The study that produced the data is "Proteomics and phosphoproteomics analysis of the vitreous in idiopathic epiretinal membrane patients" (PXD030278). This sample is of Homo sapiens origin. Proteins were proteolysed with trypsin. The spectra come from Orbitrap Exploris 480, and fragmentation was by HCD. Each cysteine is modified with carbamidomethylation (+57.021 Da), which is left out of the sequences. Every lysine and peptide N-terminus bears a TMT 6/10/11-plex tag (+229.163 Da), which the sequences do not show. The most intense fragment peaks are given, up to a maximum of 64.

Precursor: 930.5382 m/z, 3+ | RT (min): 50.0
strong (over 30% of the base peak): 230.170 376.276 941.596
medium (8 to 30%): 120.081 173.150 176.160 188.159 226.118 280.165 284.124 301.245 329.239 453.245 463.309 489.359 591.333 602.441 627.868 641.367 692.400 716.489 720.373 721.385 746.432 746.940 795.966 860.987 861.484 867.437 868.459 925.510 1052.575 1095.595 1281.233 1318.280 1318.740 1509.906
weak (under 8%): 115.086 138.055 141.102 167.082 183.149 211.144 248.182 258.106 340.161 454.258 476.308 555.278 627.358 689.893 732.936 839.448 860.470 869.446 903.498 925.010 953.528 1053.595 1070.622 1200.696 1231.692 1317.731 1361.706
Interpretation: no reliable match
Measured neutral mass: 2788.593 Da